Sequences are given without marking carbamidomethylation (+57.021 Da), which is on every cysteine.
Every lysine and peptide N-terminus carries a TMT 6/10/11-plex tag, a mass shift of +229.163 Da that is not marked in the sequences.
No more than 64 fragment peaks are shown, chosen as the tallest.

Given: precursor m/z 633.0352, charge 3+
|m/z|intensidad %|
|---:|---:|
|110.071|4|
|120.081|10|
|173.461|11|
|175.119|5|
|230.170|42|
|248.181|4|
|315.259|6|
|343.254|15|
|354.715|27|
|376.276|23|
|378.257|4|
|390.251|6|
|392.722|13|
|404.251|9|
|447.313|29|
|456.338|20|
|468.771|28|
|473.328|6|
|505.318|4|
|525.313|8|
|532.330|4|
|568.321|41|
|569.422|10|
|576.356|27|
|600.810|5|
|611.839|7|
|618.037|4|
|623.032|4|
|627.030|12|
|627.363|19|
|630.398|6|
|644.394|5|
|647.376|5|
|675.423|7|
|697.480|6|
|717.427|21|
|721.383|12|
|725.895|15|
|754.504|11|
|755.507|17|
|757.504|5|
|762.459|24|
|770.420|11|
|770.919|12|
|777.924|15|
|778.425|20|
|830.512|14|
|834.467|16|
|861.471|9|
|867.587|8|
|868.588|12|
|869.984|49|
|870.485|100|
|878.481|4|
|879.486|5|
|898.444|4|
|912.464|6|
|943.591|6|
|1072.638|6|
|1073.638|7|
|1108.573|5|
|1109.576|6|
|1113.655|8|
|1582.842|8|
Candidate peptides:
- LLLQGLMDSVEAK, carrying a sodium ion in place of a proton (+21.982 Da) at an undetermined site: highly likely, 90%
Protein match: Proteasome adapter and scaffold protein ECM29 (ECPAS, Q5VYK3) | Organism: Homo sapiens | Measured neutral mass: 1896.084 Da
Identified fragments: 230.17: whole tag, 315.26: a1, 343.25: b1, 376.28: y1, 447.31: y2, 456.34: b2, 569.42: b3, 576.36: y3, 600.81: y9²⁺, 627.03: parent-H2O³⁺, 627.36: parent-NH3³⁺, 675.42: y4, 697.48: b4, 721.38: y11²⁺, 754.50: b5, 762.46: y5, 777.92: y12²⁺, 778.43: y12²⁺+i, 867.59: b6

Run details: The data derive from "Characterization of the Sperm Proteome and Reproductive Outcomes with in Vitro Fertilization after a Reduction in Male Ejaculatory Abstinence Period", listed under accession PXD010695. The biological material was derived from Homo sapiens. Sperm proteins digested with trypsin; label-free LC-MS/MS proteomics and analysis of lysine modifications (trimethyl, butyryl, propionyl, malonyl). Recorded for this sample: material: sperm from semen; clinical group: normal. Protease for the digest: trypsin. Fragmentation: HCD; instrument: Orbitrap Fusion.